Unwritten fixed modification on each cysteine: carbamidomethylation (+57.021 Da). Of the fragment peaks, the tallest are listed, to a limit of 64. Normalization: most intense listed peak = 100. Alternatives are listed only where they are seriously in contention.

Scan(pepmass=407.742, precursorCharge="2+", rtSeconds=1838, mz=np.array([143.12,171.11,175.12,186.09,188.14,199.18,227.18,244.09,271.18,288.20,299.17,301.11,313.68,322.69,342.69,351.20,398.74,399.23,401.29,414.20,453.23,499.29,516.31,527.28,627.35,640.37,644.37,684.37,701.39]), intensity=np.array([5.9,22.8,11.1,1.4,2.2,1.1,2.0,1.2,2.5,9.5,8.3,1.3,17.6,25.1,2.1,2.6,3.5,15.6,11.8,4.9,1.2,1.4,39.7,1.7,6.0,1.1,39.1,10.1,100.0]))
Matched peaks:
y1 +R	175.12
y2 +L	288.20
y3 +L	401.29
y4 +D	516.31
y5 +Q	644.37
y5(2+)	322.69
y6 +G	701.39
y6(2+)	351.20
b2 +LG	171.11
b3 +Q	299.17
b4 +D	414.20
b5 +L	527.28
b6 +L	640.37
y4-NH3	499.29
y5-NH3	627.35
y5-H2O(2+)	313.68
y6-NH3	684.37
y6-NH3(2+)	342.69
a2	143.12
a3	271.18
precursor-H2O(2+)	398.74
precursor-NH3(2+)	399.23
internal GQ	186.09
internal LL-CO	199.18
internal LL	227.18
internal QD	244.09
internal GQD	301.11
Candidate sequences:
1. LGQDLLR (near certain)
Modified residues: none; Molecular formula: C35H63N11O11; Neutral mass: 813.469 Da; Order taken from the database: none

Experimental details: Sample conditions: run type: standard. The fragmentation method was HCD. These are synthetic peptides, not a digest.